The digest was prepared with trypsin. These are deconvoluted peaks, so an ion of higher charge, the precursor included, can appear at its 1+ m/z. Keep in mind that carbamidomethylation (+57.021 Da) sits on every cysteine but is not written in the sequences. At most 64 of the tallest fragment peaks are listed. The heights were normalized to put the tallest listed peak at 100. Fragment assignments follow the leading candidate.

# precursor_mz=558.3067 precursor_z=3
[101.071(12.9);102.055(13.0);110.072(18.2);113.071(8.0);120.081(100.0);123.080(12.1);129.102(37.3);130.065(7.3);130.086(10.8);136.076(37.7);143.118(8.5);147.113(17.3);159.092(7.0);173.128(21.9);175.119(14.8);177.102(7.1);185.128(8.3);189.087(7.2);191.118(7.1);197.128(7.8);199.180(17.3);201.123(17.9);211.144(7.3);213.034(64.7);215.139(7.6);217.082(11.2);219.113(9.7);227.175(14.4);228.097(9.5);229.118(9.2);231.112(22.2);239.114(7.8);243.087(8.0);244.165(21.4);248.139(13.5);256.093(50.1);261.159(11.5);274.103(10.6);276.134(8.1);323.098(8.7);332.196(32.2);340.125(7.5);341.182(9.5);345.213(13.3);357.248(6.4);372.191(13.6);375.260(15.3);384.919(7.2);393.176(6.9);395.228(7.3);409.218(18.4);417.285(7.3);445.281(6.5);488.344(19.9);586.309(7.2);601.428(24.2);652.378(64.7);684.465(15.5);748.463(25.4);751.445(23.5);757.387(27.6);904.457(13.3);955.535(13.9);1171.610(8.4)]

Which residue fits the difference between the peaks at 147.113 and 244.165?
The match is proline (P): gap 97.052, residue mass 97.053.

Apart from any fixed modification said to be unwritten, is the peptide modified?
No, nothing to report.

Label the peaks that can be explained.
y_1 147.11, y_2 244.17, y_3 345.21, y_6 652.38, y_7 751.45, y_9 955.54, y_11 1171.61, y_11++ 586.31, b_2 276.13, y_1-H2O 129.10, y_1-NH3 130.09, b_3-NH3 372.19, b_7-H2O 757.39, b_8-H2O 904.46, a_1 101.07, a_2 248.14, internal SEG-H2O 256.09, internal SEG 274.10, internal GIHT 409.22, Imm-E 102.06, Imm-H 110.07, Imm-F 120.08

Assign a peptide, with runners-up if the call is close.
- QFLLSEGFVGIHTPK | confident, 99%

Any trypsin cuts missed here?
No, none.

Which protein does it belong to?
aspartate--tRNA ligase (LOC104238567, A0A1U7XK50, Nicotiana sylvestris), residues 245 to 259; it is shared, with other genes numbering 1.